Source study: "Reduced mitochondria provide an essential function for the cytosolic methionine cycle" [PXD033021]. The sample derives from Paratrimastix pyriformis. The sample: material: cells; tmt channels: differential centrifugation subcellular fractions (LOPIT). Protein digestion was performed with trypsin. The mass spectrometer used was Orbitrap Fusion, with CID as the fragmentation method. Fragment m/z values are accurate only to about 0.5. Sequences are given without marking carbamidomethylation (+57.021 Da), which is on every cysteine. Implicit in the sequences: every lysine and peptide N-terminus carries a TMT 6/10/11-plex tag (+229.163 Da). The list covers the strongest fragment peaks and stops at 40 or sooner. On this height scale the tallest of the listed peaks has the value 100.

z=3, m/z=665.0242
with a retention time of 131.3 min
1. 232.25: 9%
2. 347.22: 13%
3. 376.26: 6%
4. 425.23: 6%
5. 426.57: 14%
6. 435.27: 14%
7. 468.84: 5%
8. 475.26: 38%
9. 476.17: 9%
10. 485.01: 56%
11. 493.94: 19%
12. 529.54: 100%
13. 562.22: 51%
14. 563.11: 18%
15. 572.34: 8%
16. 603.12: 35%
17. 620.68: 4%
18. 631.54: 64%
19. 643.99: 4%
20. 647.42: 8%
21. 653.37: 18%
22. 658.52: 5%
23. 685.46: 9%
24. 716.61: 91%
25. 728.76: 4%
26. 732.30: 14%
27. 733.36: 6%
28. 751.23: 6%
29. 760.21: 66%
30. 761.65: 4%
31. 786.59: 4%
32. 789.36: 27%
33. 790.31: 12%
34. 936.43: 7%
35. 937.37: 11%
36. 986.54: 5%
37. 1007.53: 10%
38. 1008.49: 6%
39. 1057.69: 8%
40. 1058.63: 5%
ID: N[Deamidated]GVALTTVAFGAVSQDGR, probability 98%
Modified residues: deamidation on N1
Precursor error: +1.4 ppm
Backbone bonds with an ion: 11 of 17
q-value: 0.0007
Taxon: Paratrimastix pyriformis
Measured neutral mass: 1992.051 Da
Order not fixed by the main ion series: N1-A4, T7-V8, A12-V13, G17-R18
Ions assigned: 232.25 y2, 347.22 y3, 468.84 y9++, 475.26 y4, 476.17 y4 isotope, 493.94 b8++, 529.54 b9++, 562.22 y5, 563.11 y5 isotope, 572.34 b4, 603.12 b10++, 631.54 b11++, 685.46 b5, 716.61 b13++, 732.30 y7, 733.36 y7 isotope, 760.21 b14++, 786.59 b6, 789.36 y8, 790.31 y8 isotope, 936.43 y9, 986.54 b8, 1007.53 y10, 1008.49 y10 isotope, 1057.69 b9, 1058.63 b9 isotope